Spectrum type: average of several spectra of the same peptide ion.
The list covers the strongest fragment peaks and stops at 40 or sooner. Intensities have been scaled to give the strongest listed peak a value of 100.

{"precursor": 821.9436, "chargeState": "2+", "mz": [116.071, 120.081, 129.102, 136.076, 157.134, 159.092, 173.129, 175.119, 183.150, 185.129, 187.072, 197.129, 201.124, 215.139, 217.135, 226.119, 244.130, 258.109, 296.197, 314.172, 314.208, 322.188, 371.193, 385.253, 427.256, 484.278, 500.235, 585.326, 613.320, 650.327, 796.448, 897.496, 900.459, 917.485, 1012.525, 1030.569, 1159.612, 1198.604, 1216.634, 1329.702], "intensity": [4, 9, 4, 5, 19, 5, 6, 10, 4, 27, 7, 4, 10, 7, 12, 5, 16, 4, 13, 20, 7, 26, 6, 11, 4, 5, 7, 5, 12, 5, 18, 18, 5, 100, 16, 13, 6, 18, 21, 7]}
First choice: ALELGEIPGIVNDFR
Conf.: 99%
Chemical formula: C74H119N19O23
Fragment annotation: immonium F 120.081, a2 157.134, y1 175.119, b2 185.129, internal-GE 187.072, b3 314.172, y2 322.188, b4 427.256, b5 484.278, a6 585.326, b6 613.320, y5 650.327, y8-NH3 900.459, y8 917.485, y9 1030.569, y10 1159.612, y11 1216.634

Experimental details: This one is from Escherichia coli. Peptides were fragmented with HCD.